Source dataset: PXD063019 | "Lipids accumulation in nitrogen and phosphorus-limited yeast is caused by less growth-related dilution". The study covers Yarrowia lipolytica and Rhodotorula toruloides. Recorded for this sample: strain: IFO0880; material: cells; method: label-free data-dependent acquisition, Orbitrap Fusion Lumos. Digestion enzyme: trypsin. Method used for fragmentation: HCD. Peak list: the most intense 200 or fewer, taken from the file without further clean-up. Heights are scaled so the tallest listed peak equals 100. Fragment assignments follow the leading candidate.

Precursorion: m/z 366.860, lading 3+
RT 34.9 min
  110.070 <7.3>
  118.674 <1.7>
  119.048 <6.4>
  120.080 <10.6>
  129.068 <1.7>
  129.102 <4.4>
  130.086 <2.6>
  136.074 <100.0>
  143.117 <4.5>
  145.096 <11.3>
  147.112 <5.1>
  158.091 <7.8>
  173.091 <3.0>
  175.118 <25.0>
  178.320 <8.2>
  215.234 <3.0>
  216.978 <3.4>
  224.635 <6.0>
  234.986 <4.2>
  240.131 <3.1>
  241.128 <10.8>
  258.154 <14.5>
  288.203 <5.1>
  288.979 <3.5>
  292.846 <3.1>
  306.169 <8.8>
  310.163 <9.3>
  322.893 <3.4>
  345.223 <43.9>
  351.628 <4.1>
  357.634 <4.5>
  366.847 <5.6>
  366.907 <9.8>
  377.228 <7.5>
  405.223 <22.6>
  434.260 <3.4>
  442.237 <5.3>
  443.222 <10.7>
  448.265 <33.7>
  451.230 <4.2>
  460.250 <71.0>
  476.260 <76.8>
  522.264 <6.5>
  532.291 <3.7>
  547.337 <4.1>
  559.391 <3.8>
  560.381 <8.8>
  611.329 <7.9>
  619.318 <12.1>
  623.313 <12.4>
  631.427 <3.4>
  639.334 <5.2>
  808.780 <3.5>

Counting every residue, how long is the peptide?
It has 9 residues.

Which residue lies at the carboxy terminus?
Arginine (R).

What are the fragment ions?
175.118  y1 +R
288.203  y2 +L
345.223  y3 +G
460.250  y4 +D
623.313  y5 +Y
258.154  b2 +TR
405.223  b3 +F
476.260  b4 +A
158.091  y1-NH3
442.237  y4-H2O
443.222  y4-NH3
241.128  b2-NH3
377.228  a3
448.265  a4
120.080  F immonium
136.074  Y immonium

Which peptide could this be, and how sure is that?
TRFAYDGLR [near certain]

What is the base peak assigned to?
At m/z 136.074 the ion is Y immonium, which denotes the immonium ion of tyrosine.

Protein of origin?
NADH-ubiquinone oxidoreductase 78 kDa subunit, mitochondrial (FGENESH: predicted gene_3.235, A0A0K3CAL9, Rhodotorula toruloides), residues 321 to 329 (not unique: other genes encoding it, 3).